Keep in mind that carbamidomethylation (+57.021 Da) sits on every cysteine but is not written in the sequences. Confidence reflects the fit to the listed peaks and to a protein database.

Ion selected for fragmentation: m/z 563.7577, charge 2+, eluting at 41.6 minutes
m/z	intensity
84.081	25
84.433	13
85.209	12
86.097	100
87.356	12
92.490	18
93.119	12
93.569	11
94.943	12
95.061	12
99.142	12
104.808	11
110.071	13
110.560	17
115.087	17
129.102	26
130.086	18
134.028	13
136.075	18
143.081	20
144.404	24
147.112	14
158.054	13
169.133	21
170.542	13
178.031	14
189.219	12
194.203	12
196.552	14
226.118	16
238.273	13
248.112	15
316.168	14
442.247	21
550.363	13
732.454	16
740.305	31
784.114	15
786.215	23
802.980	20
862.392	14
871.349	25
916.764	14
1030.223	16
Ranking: {"AALMGEDYEK": "90%"}
Modifications: none; Molecular formula: C48H75N11O18S; Precursor mass error: -0.3 ppm; Share of listed intensity explained: 38%; Bond coverage: 4 of 9; Protein: Protein kinase C and casein kinase substrate in neurons 2 (PACSIN2, A0A671VY08); Observed mass: 1125.501 Da
Fragment assignments:
  147.112 y1+
  740.305 y6+
  871.349 y7+
  143.081 b2+
  129.102 y1-H2O+
  130.086 y1-NH3+
  115.087 a2+
  316.168 int. ALM
  84.081 imm(K-NH3)
  86.097 imm(L/I)
  136.075 imm(Y)

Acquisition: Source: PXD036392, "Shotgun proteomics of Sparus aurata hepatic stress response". Species sampled: Sparus aurata. Conditions of this sample: material: liver; trial: net handling; time: 45 days. Digestion protease: trypsin. The instrument was Q Exactive.